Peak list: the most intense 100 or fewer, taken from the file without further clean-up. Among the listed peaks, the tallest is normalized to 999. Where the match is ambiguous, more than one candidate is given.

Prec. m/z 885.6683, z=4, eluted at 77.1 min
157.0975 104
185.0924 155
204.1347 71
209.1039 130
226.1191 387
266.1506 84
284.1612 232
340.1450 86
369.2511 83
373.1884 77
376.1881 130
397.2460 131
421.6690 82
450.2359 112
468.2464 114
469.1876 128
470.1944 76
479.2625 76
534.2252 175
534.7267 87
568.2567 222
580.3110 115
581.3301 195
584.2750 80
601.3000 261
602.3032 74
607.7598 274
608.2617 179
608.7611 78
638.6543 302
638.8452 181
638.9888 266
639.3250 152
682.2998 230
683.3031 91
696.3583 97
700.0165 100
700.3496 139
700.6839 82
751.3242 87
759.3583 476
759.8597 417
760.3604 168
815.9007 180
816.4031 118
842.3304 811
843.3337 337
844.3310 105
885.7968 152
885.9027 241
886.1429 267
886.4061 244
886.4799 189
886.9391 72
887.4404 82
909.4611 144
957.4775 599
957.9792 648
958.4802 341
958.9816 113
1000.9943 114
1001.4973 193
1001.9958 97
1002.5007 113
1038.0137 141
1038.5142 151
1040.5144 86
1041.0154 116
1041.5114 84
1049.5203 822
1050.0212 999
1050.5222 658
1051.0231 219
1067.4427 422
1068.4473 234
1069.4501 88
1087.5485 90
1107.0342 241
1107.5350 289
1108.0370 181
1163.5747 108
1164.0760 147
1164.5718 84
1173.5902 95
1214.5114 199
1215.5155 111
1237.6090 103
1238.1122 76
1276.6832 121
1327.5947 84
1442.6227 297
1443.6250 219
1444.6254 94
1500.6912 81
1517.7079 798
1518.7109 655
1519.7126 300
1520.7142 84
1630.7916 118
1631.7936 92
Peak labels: y2 +GK = 204.1347; y4 +FQ = 479.2625; y5 +T = 580.3110; y13 = 1517.7079; y13++ = 759.3583; y14 +I = 1630.7916; y14++ = 815.9007; y17++ +PSV = 957.4775; y17+++ = 638.6543; y18++ +S = 1000.9943; y19++ +P = 1049.5203; y19+++ = 700.0165; y20++ +D = 1107.0342; y21++ +L = 1163.5747; b2 +AH = 209.1039; b3 +M = 340.1450; b4 +E = 469.1876; b5 +V = 568.2567; b6 +N = 682.2998; b7 +C[Carbamidomethyl] = 842.3304; b7++ = 421.6690; b9 +PQ = 1067.4427; b9++ = 534.2252; b10 +F = 1214.5114; b10++ = 607.7598; b11 +L = 1327.5947; b12 +D = 1442.6227; y13-NH3 = 1500.6912; y19-H2O++ = 1040.5144; int. PS-CO = 157.0975; int. PS = 185.0924; int. PQ = 226.1191; int. PSV-H2O = 266.1506; int. PSV = 284.1612; int. PQF = 373.1884; int. FLD = 376.1881; int. PSVI = 397.2460; int. PSPSV = 468.2464; int. PSPSVI = 581.3301; int. PQFLD = 601.3000; b4 M+1 = 470.1944; b9++ M+1 = 534.7267; int. PQFLD M+1 = 602.3032; b10++ M+1 = 608.2617; b10++ M+2 = 608.7611; y17+++ M+1 = 638.9888; y17+++ M+2 = 639.3250; b6 M+1 = 683.3031; y19+++ M+1 = 700.3496; y19+++ M+2 = 700.6839; y13++ M+1 = 759.8597; y13++ M+2 = 760.3604; y14++ M+1 = 816.4031; b7 M+1 = 843.3337; b7 M+2 = 844.3310; y17++ M+1 = 957.9792; y17++ M+2 = 958.4802; y17++ M+3 = 958.9816; y18++ M+1 = 1001.4973; y18++ M+2 = 1001.9958; y18++ M+3 = 1002.5007; y19-H2O++ M+1 = 1041.0154; y19-H2O++ M+2 = 1041.5114; y19++ M+1 = 1050.0212; y19++ M+2 = 1050.5222; y19++ M+3 = 1051.0231; b9 M+1 = 1068.4473; b9 M+2 = 1069.4501; y20++ M+1 = 1107.5350; y20++ M+2 = 1108.0370; y21++ M+1 = 1164.0760; y21++ M+2 = 1164.5718; b10 M+1 = 1215.5155; b12 M+1 = 1443.6250; b12 M+2 = 1444.6254; y13 M+1 = 1518.7109; y13 M+2 = 1519.7126; y13 M+3 = 1520.7142; y14 M+1 = 1631.7936
Interpretation: AHMEVNC[Carbamidomethyl]PQFLDPSPSVIPMNHETEVTFQGK (0.99)
Chemical formula: C154H235N41O49S3
Error: +3.4 ppm
Intensity explained: 86%
Bond coverage: 17 of 30
Measured neutral mass: 3538.644 Da
Order not shown by the fragments: A1-H2, P8-Q9, P15-V17, P19-V26, F28-Q29, G30-K31

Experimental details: The sample was prepared from Cricetulus griseus. Conditions of this sample: strain: CHO-K1GS (non-antibody producing); material: cell pellet; medium: CD FortiCHO with 4 mM L-glutamine; treatment: cycloheximide before harvest; dose: 100 µg/ml for 5 min; time: 96 h (exponential phase). The proteins underwent trypsin digestion. Instrument: Orbitrap Eclipse, HCD.